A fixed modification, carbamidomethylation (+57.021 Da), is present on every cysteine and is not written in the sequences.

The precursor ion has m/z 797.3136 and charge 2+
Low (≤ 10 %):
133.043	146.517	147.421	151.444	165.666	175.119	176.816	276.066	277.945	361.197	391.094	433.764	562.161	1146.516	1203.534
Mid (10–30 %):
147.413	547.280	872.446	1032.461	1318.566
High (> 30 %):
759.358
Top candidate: CDN(+0.98)GNCLPDWWR [99%]
Formula: C67H92N20O22S2
Calculated monoisotopic mass: 1592.6136 Da
Intensity explained: 83%
Cleavages seen: 9 of 11
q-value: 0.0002
From protein: Sortilin-related receptor (LOC113495973, A0A7E5VR08)
Position in protein: 1496-1507
Taxon: Trichoplusia ni
Neutral mass: 1592.613 Da
Order taken from the database: C1-D2, P8-D9
Assignments:
  759.36 y5
  547.28 y3
  872.45 y6
  1318.57 y10
  1032.46 y7
  175.12 y1
  391.09 b3
  1146.52 y8
  276.07 b2
  1203.53 y9
  562.16 b5
  361.20 y2
  133.04 a1

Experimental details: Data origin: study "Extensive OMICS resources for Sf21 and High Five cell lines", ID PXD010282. Species in the dataset: Spodoptera frugiperda and Trichoplusia ni. Conditions of this sample: strain: High Five; material: cells; extract: tryptic peptides, high pH reversed-phase prefractionated; method: MaxQuant Andromeda peak list, HCD FTMS. For digestion, trypsin was used. Fragment m/z values are singly charged equivalents where a charge could be assigned, and as recorded otherwise.